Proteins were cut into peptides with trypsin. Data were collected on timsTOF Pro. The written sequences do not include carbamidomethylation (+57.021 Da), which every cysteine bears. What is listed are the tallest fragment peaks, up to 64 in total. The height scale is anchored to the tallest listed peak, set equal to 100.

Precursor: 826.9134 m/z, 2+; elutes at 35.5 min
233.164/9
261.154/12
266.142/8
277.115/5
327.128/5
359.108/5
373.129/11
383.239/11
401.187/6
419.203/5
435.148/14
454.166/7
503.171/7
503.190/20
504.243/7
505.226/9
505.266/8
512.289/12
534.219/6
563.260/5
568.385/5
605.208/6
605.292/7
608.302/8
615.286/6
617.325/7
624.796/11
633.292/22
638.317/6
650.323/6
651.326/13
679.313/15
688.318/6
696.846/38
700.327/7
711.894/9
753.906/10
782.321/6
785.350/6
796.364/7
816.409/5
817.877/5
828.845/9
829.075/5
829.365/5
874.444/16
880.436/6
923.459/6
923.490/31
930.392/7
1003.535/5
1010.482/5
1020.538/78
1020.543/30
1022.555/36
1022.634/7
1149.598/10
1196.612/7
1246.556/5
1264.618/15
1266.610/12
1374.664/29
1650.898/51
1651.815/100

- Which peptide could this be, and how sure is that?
  FLQDEPPSQVEHVK, 99%

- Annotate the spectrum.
  233.164 is a2; 383.239 is y3; 504.243 is b4; 512.289 is y4; 605.292 is a5; 615.286 is b5-H2O; 633.292 is b5; 638.317 is int(PPSQVE); 688.318 is y12-NH3^2+; 696.846 is y12^2+; 923.490 is y8; 1003.535 is y9-NH3; 1020.543 is y9; 1149.598 is y10; 1264.618 is y11; 1374.664 is y12-H2O

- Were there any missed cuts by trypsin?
  None present.

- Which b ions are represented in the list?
  b4 and b5.

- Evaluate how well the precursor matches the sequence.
  The error is -5.0 ppm relative to the theoretical m/z of 826.9176.